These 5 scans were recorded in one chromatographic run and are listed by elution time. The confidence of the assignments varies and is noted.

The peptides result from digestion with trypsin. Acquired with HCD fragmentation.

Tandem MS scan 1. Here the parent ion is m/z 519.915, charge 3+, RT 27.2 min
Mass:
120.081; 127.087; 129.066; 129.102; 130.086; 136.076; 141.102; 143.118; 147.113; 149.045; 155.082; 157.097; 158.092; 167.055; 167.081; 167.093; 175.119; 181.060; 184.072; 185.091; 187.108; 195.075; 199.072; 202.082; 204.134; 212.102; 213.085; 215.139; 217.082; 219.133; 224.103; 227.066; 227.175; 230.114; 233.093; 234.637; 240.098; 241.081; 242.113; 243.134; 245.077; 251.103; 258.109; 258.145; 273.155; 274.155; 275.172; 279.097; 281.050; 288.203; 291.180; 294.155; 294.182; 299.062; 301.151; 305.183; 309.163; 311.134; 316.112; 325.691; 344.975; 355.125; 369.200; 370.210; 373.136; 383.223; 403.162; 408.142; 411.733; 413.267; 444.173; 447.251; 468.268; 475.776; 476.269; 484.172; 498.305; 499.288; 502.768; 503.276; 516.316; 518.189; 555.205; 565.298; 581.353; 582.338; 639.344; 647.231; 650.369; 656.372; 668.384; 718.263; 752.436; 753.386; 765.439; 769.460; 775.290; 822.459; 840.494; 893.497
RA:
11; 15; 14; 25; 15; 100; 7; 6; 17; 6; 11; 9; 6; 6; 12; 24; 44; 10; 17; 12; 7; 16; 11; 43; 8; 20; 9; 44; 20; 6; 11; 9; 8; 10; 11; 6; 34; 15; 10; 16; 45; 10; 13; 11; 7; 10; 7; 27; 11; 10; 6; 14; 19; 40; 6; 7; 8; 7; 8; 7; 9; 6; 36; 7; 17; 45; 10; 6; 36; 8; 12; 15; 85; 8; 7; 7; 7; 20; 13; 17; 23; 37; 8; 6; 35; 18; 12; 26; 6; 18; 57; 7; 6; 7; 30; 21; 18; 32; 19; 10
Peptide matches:
1. QEYDEAGPSIVH(cam)R	90%
Annotation: {"int. GP-CO": 127.087, "int. AG": 129.066, "imm(Y)": 136.076, "int. GP": 155.082, "int. PS-CO": 157.097, "y1-NH3": 158.092, "int. PS-H2O": 167.081, "y1": 175.119, "int. PS": 185.091, "int. DE-CO": 217.082, "int. GPS-H2O": 224.103, "int. DE-H2O": 227.066, "a2": 230.114, "y3++": 234.637, "b2-H2O": 240.098, "b2-NH3": 241.081, "int. GPS": 242.113, "int. DE": 245.077, "int. YD-CO": 251.103, "b2": 258.109, "int. YD": 279.097, "y4++": 291.180, "int. VH(cam)": 294.155, "int. DEA": 316.112, "y5-H2O++": 325.691, "y2": 369.200, "int. DEAG": 373.136, "y6++": 383.223, "b3-H2O": 403.162, "int. EYD": 408.142, "y7++": 411.733, "y8++": 447.251, "y3": 468.268, "y9-H2O++": 502.768, "b4-H2O": 518.189, "y4": 581.353, "b5-H2O": 647.231, "y5-H2O": 650.369, "y5": 668.384, "b6-H2O": 718.263, "y6": 765.439, "b7-H2O": 775.290, "y7": 822.459, "y8": 893.497}

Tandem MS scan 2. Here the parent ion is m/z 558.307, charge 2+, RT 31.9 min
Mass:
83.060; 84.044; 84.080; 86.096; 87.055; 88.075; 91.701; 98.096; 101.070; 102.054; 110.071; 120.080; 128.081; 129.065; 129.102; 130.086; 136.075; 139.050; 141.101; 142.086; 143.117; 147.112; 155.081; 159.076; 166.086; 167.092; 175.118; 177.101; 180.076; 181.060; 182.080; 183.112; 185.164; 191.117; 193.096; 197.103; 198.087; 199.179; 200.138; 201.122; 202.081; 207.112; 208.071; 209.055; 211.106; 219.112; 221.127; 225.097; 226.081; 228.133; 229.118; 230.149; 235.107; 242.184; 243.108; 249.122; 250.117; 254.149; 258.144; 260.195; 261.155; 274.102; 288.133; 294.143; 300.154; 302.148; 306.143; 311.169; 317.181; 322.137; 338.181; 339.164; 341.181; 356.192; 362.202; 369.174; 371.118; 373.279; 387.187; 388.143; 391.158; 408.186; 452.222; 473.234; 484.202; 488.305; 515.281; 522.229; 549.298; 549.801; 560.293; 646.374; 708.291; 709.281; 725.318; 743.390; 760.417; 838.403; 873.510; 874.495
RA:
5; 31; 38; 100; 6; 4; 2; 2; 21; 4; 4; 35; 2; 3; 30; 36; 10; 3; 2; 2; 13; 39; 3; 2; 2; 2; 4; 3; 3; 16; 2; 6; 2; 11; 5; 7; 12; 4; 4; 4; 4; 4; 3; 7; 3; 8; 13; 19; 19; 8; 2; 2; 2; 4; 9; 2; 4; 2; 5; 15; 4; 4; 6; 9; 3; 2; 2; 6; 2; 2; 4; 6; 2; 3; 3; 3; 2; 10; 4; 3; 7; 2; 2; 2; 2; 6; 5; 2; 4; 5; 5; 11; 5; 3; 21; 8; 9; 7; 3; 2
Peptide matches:
1. QNLNSADLLK	99%
Annotation: {"imm(Q-NH3)": 84.044, "imm(K-NH3)": 84.080, "imm(L/I)": 86.096, "imm(N)": 87.055, "a1": 101.070, "y1-H2O": 129.102, "y1-NH3": 130.086, "y1": 147.112, "int. SA": 159.076, "int. NL-CO": 200.138, "int. DL-CO": 201.122, "int. NS": 202.081, "b2-H2O": 225.097, "b2-NH3": 226.081, "int. NL": 228.133, "int. DL": 229.118, "y2-H2O": 242.184, "b2": 243.108, "y2": 260.195, "int. SAD": 274.102, "int. ADL": 300.154, "b3-H2O": 338.181, "b3-NH3": 339.164, "b3": 356.192, "y3": 373.279, "int. SADL": 387.187, "int. NSAD": 388.143, "b4-H2O": 452.222, "y4": 488.305, "prec-H2O++": 549.298, "prec-H2O++ 13C": 549.801, "y6": 646.374, "b7-H2O": 725.318, "y7-NH3": 743.390, "y7": 760.417, "b8-H2O": 838.403}

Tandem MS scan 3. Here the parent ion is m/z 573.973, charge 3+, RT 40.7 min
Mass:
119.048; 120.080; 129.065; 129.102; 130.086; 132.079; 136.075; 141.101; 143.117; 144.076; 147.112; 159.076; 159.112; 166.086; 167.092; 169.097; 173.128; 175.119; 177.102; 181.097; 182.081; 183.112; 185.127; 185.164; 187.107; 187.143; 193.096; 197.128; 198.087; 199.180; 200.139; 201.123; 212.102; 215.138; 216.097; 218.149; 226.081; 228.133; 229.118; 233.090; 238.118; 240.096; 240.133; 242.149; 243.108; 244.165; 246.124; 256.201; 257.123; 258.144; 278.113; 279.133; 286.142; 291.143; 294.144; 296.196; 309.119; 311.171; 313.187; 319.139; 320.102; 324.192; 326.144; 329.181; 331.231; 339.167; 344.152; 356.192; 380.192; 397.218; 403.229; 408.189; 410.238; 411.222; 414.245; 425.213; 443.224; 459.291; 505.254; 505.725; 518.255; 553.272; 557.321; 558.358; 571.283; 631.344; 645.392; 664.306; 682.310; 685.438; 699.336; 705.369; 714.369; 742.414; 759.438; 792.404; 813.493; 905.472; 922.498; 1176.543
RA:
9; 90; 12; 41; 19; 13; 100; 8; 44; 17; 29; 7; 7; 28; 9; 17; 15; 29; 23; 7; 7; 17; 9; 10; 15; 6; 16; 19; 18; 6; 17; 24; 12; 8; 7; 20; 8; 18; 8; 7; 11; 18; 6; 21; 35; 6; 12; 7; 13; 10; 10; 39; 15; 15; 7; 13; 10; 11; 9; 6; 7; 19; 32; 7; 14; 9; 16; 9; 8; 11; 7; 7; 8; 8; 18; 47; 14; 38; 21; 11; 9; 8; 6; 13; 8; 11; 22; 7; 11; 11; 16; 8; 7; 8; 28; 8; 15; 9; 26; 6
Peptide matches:
1. (cam)-GQTVQQVYNSVGALAK	70%
Annotation: {"y1-H2O": 129.102, "y1-NH3": 130.086, "imm(Y)": 136.075, "y1": 147.112, "y2-H2O": 200.139, "y2-NH3": 201.123, "y2": 218.149, "b2-NH3": 226.081, "int. VGA": 228.133, "int. GAL": 242.149, "b2": 243.108, "int. QTV-H2O": 311.171, "int. GALA": 313.187, "b3-H2O": 326.144, "int. QTV": 329.181, "y3": 331.231, "b3": 344.152, "int. VQQ": 356.192, "b4-H2O": 425.213, "b4": 443.224, "y5": 459.291, "b5-H2O": 553.272, "y6": 558.358, "b5": 571.283, "y7": 645.392, "b6-NH3": 682.310, "b6": 699.336, "y8-NH3": 742.414, "y8": 759.438, "y9-NH3": 905.472, "y9": 922.498}

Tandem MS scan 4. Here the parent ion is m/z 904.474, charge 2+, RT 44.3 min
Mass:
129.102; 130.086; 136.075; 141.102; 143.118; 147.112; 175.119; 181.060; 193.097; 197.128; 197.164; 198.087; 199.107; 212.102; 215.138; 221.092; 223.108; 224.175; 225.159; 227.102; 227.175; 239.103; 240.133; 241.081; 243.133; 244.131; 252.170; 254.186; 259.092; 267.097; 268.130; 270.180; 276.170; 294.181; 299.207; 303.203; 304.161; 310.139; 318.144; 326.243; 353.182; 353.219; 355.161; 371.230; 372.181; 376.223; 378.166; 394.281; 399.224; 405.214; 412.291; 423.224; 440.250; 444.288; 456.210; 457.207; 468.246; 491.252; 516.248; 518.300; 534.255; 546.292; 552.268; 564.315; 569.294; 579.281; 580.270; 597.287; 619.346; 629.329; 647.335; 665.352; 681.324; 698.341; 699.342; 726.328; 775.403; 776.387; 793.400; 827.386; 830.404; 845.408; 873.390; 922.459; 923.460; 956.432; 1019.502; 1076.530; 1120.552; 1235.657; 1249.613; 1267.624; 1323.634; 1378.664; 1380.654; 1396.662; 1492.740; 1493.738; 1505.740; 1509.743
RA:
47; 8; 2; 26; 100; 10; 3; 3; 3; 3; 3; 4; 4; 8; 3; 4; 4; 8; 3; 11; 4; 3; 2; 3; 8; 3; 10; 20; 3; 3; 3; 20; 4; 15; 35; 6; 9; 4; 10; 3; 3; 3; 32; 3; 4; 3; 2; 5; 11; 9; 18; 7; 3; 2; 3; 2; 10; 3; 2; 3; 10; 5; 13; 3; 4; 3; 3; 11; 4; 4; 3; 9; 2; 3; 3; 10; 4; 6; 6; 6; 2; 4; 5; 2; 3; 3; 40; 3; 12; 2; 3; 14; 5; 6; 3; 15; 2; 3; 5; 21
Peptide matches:
1. (cam)-IKIEFTPEQIEEFK	75%
Annotation: {"y1-H2O": 129.102, "y1-NH3": 130.086, "a1": 143.118, "y1": 147.112, "int. TP": 199.107, "int. IE-CO": 215.138, "int. PE": 227.102, "int. EE-H2O": 241.081, "int. IE": 243.133, "int. EE": 259.092, "y2-H2O": 276.170, "y2": 294.181, "b2": 299.207, "int. KIE-H2O": 353.219, "int. PEQ": 355.161, "int. KIE": 371.230, "int. EFT": 378.166, "b3-H2O": 394.281, "y3-H2O": 405.214, "b3": 412.291, "y3": 423.224, "int. TPEQ": 456.210, "int. PEQI": 468.246, "int. IEFT": 491.252, "int. KIEF": 518.300, "y4-H2O": 534.255, "y4": 552.268, "int. PEQIE": 597.287, "y5-H2O": 647.335, "y5": 665.352, "int. PEQIEE": 726.328, "y6-H2O": 775.403, "y6-NH3": 776.387, "y6": 793.400, "y7": 922.459, "y8": 1019.502, "y9": 1120.552, "y10-H2O": 1249.613, "y10": 1267.624, "y11-H2O": 1378.664, "y11": 1396.662, "y12": 1509.743}

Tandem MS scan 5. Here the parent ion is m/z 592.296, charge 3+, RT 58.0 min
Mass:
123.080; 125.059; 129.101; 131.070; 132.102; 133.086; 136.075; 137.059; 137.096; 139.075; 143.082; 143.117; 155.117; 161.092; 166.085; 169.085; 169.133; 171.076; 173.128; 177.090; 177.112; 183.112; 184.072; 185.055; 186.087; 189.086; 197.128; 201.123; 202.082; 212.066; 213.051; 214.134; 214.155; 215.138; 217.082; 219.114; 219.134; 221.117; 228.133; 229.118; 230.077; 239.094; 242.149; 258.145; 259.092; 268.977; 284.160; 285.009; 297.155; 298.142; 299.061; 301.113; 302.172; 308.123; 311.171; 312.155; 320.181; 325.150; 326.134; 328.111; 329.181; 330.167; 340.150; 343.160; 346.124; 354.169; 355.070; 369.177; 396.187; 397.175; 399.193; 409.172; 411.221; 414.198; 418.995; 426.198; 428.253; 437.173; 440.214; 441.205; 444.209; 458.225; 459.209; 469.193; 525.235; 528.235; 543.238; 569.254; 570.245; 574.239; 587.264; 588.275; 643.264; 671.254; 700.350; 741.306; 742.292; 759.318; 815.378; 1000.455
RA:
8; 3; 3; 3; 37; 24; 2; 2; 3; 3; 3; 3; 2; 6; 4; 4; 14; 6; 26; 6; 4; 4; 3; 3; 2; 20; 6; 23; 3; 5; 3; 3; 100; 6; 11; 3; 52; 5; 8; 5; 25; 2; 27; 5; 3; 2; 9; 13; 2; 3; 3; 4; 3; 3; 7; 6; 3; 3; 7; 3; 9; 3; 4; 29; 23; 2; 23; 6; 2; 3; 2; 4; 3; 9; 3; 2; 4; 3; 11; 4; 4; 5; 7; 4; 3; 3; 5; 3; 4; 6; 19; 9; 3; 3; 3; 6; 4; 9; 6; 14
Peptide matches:
1. (cam)-AISEELDNALNDITSL	75%
Annotation: {"y1": 132.102, "y2-H2O": 201.123, "a2": 214.155, "y2": 219.134, "b2": 242.149, "int. DNA": 301.113, "y3-H2O": 302.172, "b3-H2O": 311.171, "int. ISE-H2O": 312.155, "y3": 320.181, "int. SEE-H2O": 328.111, "b3": 329.181, "int. ISE": 330.167, "int. LDN": 343.160, "int. SEE": 346.124, "int. LDNA": 414.198, "b4-H2O": 440.214, "int. NDIT": 444.209, "b4": 458.225, "int. ISEE": 459.209, "b5-H2O": 569.254, "b5": 587.264, "b6": 700.350, "b7": 815.378, "b9": 1000.455}